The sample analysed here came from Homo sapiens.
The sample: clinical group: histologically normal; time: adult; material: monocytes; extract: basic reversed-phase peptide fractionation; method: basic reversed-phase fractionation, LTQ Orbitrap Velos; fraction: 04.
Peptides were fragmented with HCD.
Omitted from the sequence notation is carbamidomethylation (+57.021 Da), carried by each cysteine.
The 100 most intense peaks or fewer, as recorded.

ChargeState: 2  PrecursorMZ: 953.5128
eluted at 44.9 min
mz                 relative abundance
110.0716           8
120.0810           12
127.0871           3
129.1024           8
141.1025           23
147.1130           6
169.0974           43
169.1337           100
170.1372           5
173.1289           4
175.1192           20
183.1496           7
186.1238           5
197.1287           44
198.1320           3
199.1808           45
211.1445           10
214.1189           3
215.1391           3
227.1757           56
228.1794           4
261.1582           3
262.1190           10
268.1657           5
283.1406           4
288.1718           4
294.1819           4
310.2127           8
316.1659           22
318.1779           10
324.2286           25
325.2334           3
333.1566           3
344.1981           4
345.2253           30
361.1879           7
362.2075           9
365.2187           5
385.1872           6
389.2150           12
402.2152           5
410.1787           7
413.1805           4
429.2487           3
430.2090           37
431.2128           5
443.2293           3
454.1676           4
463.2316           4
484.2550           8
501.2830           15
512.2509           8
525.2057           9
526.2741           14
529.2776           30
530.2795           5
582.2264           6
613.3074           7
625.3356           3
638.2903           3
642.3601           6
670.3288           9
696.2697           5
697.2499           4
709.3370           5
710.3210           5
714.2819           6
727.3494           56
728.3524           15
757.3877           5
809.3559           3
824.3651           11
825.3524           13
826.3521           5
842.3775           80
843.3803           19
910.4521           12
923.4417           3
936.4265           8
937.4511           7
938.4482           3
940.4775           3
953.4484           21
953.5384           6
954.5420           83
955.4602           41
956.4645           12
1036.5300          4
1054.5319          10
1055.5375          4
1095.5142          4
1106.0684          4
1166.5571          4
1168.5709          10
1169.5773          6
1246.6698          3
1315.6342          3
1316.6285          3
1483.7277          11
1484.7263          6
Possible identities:
1. ILPVPAFNVIN(deam)GGSHAGNK [near certain, 99%]
Modified residues: deamidation on N11 | Precursor mass error: +0.1 ppm | Explained intensity: 73% | Cleavages seen: 16 of 18 | Neutral mass: 1905.011 Da
Matched peaks:
immonium H 110.0716
immonium F 120.0810
y1-H2O 129.1024
internal-PA-CO 141.1025
y1 147.1130
internal-PA 169.0974
internal-PV-CO 169.1337
internal-PV-CO M+1 170.1372
internal-LP-CO 183.1496
internal-NV-CO 186.1238
internal-PV 197.1287
internal-PV M+1 198.1320
a2 199.1808
internal-LP 211.1445
internal-NV 214.1189
b2 227.1757
b2 M+1 228.1794
y2 261.1582
internal-FN 262.1190
internal-VPA 268.1657
internal-PVP 294.1819
internal-LPV 310.2127
internal-PAF 316.1659
y3 318.1779
b3 324.2286
b3 M+1 325.2334
internal-AFN 333.1566
internal-FNV 361.1879
internal-PVPA 365.2187
y4 389.2150
y9-NH3^2+ 413.1805
internal-PAFN 430.2090
internal-PAFN M+1 431.2128
y5 526.2741
internal-PAFNV 529.2776
internal-PAFNV M+1 530.2795
y6 613.3074
internal-PAFNVI 642.3601
y7 670.3288
y8-H2O 709.3370
y8-NH3 710.3210
y8 727.3494
y8 M+1 728.3524
y9-H2O 824.3651
y9-NH3 825.3524
y9-NH3 M+1 826.3521
y9 842.3775
y9 M+1 843.3803
y10-H2O 937.4511
y10-H2O M+1 938.4482
y10 955.4602
y10 M+1 956.4645
y11 1054.5319
y11 M+1 1055.5375
y12 1168.5709
y12 M+1 1169.5773
y13 1315.6342
y13 M+1 1316.6285
y15 1483.7277
y15 M+1 1484.7263